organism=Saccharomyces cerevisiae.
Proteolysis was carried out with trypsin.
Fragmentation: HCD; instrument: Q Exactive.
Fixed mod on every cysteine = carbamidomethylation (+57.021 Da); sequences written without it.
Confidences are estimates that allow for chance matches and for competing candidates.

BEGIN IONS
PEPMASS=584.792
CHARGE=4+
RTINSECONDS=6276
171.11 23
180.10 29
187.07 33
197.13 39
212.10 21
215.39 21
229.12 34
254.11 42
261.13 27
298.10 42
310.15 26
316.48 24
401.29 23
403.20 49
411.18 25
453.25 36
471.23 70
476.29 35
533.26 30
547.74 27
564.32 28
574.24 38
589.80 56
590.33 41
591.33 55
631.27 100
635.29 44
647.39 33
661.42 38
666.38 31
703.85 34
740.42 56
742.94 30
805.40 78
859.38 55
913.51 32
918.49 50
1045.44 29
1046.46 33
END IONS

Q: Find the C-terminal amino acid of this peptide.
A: It is histidine (H).

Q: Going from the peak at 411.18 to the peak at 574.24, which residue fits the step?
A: The spacing comes out at 163.06. That corresponds to tyrosine (Y), residue mass 163.06.

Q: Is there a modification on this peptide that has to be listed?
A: Yes. What should be reported: oxidation on M12.

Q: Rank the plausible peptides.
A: HCIYGLDADLIM[Oxidation]LGLSTHGPH
Chance of being right: 90%

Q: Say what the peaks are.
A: {"int(GL)": 171.11, "int(DA)": 187.07, "int(LD)": 229.12, "int(IM[Oxidation])": 261.13, "b2+": 298.10, "y3+": 310.15, "y8++": 403.20, "b3+": 411.18, "y10++": 533.26, "b4+": 574.24, "y11++": 589.80, "b5+": 631.27, "y6+": 635.29, "y13++": 703.85, "y8+": 805.40, "b7+": 859.38, "y9+": 918.49, "b9+": 1045.44}

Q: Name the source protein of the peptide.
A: 5'-3' exoribonuclease 1 (XRN1, P22147), residues 200 to 220.

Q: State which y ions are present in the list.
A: y3, y6, y8, y9, y10, y11 and y13.

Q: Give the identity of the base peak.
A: That peak, m/z 631.27, is b5+: the first 5 residues (HCIYG), charge 1+.

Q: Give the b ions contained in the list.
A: b2, b3, b4, b5, b7 and b9.